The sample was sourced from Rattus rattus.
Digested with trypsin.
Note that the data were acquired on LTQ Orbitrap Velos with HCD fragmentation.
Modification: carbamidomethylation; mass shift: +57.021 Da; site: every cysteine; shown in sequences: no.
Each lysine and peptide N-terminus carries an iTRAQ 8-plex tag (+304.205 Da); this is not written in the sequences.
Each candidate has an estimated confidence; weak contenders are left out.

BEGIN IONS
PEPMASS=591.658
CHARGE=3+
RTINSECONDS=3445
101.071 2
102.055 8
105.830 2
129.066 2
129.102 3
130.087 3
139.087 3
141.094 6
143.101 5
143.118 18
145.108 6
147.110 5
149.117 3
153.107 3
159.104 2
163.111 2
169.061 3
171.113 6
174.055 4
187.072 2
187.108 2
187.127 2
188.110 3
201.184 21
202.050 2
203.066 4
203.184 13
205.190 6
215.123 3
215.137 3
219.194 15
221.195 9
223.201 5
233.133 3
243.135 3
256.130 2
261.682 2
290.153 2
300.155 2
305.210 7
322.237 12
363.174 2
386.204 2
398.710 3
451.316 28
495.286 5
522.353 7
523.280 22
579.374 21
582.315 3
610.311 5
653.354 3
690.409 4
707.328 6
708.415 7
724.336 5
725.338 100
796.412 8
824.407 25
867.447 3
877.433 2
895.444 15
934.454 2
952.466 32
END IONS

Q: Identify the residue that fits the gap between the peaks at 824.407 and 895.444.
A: Here the gap is 71.037, a match for alanine (A) with its residue mass of 71.037.

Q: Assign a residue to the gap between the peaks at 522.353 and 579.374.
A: That is a gap of 57.021, so it matches glycine (G) (residue mass 57.021).

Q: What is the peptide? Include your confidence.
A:
  W[+31.9898]SDVAGLEGAK: highly likely, 90%

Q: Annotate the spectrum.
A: 101.07 internal-AG-CO, 102.06 Imm-E, 129.07 internal-AG, 143.12 internal-VA-CO, 169.06 internal-EG-H2O, 171.11 internal-VA, 187.07 internal-EG, 203.07 internal-SD, 215.14 internal-LE-CO, 243.14 internal-LE, 261.68 y2²⁺, 300.16 internal-GLE, 305.21 cleaved tag, 451.32 y1, 495.29 a1, 522.35 y2, 523.28 b1, 579.37 y3, 610.31 b2, 690.41 y4-H2O, 707.33 b3-H2O, 708.42 y4, 725.34 b3, 796.41 a4, 824.41 b4, 867.45 a5, 877.43 b5-H2O, 895.44 b5, 934.45 b6-H2O, 952.47 b6